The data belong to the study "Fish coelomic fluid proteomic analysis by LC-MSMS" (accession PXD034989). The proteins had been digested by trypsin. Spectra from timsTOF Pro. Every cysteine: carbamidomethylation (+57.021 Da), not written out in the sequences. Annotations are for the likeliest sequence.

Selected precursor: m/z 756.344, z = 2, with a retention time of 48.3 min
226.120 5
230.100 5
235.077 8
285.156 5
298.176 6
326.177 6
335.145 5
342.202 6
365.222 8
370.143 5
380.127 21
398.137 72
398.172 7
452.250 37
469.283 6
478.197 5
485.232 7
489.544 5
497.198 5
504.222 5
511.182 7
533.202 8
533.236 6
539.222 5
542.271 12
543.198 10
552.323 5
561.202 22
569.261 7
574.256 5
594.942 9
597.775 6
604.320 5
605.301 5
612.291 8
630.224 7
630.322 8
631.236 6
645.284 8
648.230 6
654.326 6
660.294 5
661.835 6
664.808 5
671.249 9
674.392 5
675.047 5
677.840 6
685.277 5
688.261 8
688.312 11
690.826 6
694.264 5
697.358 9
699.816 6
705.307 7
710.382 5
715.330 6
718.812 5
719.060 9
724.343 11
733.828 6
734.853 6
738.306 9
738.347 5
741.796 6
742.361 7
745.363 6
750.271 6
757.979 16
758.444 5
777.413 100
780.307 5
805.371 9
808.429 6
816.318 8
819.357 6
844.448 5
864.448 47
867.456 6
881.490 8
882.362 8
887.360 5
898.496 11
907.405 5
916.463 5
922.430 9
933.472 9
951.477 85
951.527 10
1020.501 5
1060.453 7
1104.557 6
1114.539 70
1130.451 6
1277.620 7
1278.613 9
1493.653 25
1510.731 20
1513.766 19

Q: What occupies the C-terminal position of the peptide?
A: Lysine [K].

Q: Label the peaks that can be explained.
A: 365.222 y3 +FAK | 452.250 y4 +S | 777.413 y7 +PEV | 864.448 y8 +S | 951.477 y9 +S | 1114.539 y10 +Y | 1277.620 y11 +Y | 235.077 b2 +M[Oxidation]S | 398.137 b3 +Y | 561.202 b4 +Y | 648.230 b5 +S | 933.472 y9-H2O | 380.127 b3-H2O | 543.198 b4-H2O | 630.224 b5-H2O | 370.143 a3 | 533.202 a4 | 724.343 precursor-CH4SO(2+) | 1278.613 y11+i

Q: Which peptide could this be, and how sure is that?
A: M[Oxidation]SYYSSPEVSFAK
Confidence in the match: confident
Also possible: none in contention

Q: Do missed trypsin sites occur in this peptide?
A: No missed sites.